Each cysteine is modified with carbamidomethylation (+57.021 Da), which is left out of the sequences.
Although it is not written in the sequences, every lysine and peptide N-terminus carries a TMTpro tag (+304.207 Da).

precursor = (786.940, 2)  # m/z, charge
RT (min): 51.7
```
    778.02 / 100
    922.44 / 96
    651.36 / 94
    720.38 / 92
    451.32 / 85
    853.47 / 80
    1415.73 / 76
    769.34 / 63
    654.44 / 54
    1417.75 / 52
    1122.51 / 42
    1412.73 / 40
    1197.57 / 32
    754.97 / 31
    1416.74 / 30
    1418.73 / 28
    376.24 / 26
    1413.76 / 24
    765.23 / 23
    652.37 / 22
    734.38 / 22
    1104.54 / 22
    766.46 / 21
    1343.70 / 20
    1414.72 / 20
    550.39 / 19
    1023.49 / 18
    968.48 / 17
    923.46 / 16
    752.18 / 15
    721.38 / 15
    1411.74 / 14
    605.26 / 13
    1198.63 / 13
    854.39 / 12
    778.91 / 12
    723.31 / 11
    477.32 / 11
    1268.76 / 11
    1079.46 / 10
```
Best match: ATQDSDTVK
Probability correct: 0.99
PTMs: only the fixed ones | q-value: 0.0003 | From protein: Torsin-1A-interacting protein 1 (TOR1AIP1, Q5JTV8) | Residues: 450-458 | Species: Homo sapiens | Order not fixed by the main ion series: none
Peak identities: 376.24 -> b1 | 451.32 -> y1 | 477.32 -> b2 | 550.39 -> y2 | 605.26 -> b3 | 651.36 -> y3 | 652.37 -> y3 isotope | 720.38 -> b4 | 721.38 -> b4 isotope | 766.46 -> y4 | 778.02 -> parent-H2O^2+ | 853.47 -> y5 | 854.39 -> y5 isotope | 922.44 -> b6 | 923.46 -> b6 isotope | 968.48 -> y6 | 1023.49 -> b7 | 1079.46 -> y7-NH3 | 1104.54 -> b8-H2O | 1122.51 -> b8 | 1197.57 -> y8 | 1198.63 -> y8 isotope

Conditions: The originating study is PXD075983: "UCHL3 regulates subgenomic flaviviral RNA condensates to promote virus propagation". The material is from Homo sapiens. The study asks which host proteins associate with Zika virus subgenomic flaviviral RNA (sfRNA) during infection. HEK293 cells expressing a BoxB-tagged sfRNA or a control RNA motif together with the BASU biotin ligase were infected with Zika virus or mock-infected, and biotinylated proteins were captured on streptavidin and quantified by isobaric-labelled LC-MS/MS. Proteins were subjected to digestion with trypsin. Acquisition: CID on Q Exactive HF. The fragment scans are low resolution (about ±0.5 m/z).